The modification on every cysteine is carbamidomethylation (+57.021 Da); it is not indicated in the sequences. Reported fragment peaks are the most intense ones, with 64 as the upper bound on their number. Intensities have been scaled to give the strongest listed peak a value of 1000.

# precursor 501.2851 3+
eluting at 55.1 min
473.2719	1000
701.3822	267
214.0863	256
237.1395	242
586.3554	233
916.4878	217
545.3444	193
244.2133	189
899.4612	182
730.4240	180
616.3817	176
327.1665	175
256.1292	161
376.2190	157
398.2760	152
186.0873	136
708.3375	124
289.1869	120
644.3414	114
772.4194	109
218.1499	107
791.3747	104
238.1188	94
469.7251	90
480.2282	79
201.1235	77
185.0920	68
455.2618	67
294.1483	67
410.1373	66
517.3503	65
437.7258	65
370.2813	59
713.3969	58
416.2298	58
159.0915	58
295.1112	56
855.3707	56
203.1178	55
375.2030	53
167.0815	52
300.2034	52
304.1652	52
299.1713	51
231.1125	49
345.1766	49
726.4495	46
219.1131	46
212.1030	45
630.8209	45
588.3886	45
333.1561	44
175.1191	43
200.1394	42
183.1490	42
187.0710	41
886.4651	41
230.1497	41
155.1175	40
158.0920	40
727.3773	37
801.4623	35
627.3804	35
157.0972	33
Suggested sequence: KIGVFANADLPSAAK
Confidence: 99%
Elemental formula: C68H112N18O20
Calculated monoisotopic mass: 1500.8300 Da
Bond coverage: 10 of 14
Source protein: Pyruvate, phosphate dikinase (PPDK, P37213)
Residues: 533-547
Precursor neutral mass: 1500.833 Da
Ion assignments: internal-GV = 157.0972; internal-AN-CO = 158.0920; internal-PS-H2O = 167.0815; internal-PS = 185.0920; internal-AN = 186.0873; internal-AD = 187.0710; y2-H2O = 200.1394; y2-NH3 = 201.1235; y2 = 218.1499; internal-FA = 219.1131; y5++ = 237.1395; internal-PSA-H2O = 238.1188; internal-PSA = 256.1292; y3 = 289.1869; internal-GVF = 304.1652; internal-PSAA = 327.1665; internal-FAN = 333.1561; a4 = 370.2813; internal-GVFA = 375.2030; y4 = 376.2190; b4 = 398.2760; y5-H2O = 455.2618; y5 = 473.2719; a5 = 517.3503; b5 = 545.3444; y6 = 586.3554; a6 = 588.3886; b6 = 616.3817; y7 = 701.3822; b7-NH3 = 713.3969; b7 = 730.4240; y8 = 772.4194; b8 = 801.4623; y9 = 886.4651; b9-NH3 = 899.4612; b9 = 916.4878

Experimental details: The sample derives from Entamoeba histolytica HM-1:IMSS. Conditions of this sample: strain: HM-1:IMSS; material: trophozoites; genotype: empty vector (pEhEx-HA mock); treatment: DSP crosslinking; medium: BIS medium; extract: anti-HA co-immunoprecipitation eluate. Proteolysis was carried out with trypsin. Instrument | Orbitrap Fusion Lumos.